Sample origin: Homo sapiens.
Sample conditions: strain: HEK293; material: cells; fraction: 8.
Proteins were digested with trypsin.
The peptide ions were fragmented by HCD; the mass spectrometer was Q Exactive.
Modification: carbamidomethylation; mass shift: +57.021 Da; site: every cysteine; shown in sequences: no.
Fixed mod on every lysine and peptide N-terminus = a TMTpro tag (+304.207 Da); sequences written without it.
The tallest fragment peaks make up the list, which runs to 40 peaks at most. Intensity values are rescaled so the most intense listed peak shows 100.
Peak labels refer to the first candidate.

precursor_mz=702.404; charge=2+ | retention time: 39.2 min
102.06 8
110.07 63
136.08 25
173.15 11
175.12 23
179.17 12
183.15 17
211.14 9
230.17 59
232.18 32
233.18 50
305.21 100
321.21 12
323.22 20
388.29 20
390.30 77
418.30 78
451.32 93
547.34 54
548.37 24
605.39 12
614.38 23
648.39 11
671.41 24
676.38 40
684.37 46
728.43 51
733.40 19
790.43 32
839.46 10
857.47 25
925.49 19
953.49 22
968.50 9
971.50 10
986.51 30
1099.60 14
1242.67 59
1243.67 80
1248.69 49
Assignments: y1+ (451.32) | y2+ (614.38) | y3+ (671.41) | y4+ (728.43) | y5+ (857.47) | y6+ (986.51) | b1+ (418.30) | b2+ (547.34) | b3+ (676.38) | b4+ (733.40) | b5+ (790.43) | b6+ (953.49) | y5-H2O+ (839.46) | y6-H2O+ (968.50) | a1+ (390.30) | a3+ (648.39) | a6+ (925.49) | imm. E (102.06) | imm. Y (136.08) | intact tag (305.21)
Shortlist:
* IEEGGYK (prob. 0.99)
Formula: C51[13C]14H104N10[15N]4O19 | Monoisotopic mass: 1402.7953 Da | Share of listed intensity explained: 55% | Cleavages seen: 6 of 6 | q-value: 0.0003 | Organism: Homo sapiens | Precursor neutral mass: 1402.793 Da | Order not shown by the fragments: none